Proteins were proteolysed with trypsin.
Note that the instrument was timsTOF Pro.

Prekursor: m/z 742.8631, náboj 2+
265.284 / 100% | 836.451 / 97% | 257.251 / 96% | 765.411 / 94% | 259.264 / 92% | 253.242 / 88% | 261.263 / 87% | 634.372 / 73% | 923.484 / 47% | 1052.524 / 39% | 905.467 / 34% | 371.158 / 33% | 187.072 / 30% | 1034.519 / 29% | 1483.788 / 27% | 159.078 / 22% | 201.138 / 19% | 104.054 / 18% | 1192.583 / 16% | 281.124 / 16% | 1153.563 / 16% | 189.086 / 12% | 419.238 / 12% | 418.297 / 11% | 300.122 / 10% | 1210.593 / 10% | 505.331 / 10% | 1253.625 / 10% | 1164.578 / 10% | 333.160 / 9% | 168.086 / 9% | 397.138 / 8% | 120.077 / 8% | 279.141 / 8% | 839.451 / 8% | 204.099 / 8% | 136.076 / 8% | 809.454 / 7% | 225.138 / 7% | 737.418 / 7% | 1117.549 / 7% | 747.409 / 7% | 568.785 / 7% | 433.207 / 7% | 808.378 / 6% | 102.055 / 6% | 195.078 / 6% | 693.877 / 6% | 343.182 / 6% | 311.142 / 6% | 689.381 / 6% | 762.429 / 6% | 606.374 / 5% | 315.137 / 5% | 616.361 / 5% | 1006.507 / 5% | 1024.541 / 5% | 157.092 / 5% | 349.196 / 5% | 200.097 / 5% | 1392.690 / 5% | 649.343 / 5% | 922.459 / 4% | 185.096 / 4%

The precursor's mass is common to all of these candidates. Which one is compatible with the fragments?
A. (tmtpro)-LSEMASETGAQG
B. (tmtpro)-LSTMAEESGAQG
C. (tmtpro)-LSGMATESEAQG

Pick A, (tmtpro)-LSEMASETGAQG.

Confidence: 0.99
Fragment ions: imm(E) at 102.055; imm(M) at 104.054; internal AS at 159.078; y2-NH3 at 187.072; y2 at 204.099; b1 at 418.297; y5 at 433.207; b2 at 505.331; a3 at 606.374; b3-H2O at 616.361; b3 at 634.372; a4 at 737.418; b4-H2O at 747.409; b4 at 765.411; b5 at 836.451; b6-H2O at 905.467; b6 at 923.484; b7-H2O at 1034.519; b7 at 1052.524; b8 at 1153.563; b9-H2O at 1192.583; b9 at 1210.593